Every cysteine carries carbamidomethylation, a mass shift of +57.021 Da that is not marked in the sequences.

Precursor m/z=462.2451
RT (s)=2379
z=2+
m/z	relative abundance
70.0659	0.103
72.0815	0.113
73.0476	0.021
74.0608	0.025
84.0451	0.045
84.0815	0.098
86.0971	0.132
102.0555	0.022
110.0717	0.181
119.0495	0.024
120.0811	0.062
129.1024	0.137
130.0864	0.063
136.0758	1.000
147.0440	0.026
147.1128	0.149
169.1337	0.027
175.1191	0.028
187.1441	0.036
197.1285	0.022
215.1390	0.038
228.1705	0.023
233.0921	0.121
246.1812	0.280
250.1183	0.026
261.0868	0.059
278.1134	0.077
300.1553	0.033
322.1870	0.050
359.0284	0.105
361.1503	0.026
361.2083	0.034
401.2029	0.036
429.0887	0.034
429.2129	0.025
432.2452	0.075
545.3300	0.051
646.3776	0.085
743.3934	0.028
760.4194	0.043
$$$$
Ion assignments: Imm-Y (136.0758), y2 (246.1812), y1 (147.1128), y1-H2O (129.1024), Imm-L/I (86.0971), Imm-V (72.0815), Imm-K-NH3 (84.0815), y6 (646.3776), b2 (278.1134), y4 (432.2452), y1-NH3 (130.0864), b2-NH3 (261.0868), y5 (545.3300), y7 (760.4194), int(TL) (215.1390), int(TL-CO) (187.1441), int(TLAD) (401.2029), y3 (361.2083), int(LAD) (300.1553), y7-NH3 (743.3934), a2 (250.1183), b3-H2O (361.1503), Imm-T (74.0608), y2-H2O (228.1705), int(TL-H2O) (197.1285)
First choice: YNTLADVK
Assignment confidence: 99%
Other candidates: none in contention
PTMs: none | Elemental formula: C41H66N10O14 | Calculated monoisotopic mass: 922.4760 Da | Precursor mass error: -0.4 ppm | Explained intensity: 76% | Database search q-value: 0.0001 | Neutral mass: 922.476 Da

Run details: Digested with trypsin. The measurements were made on Q Exactive.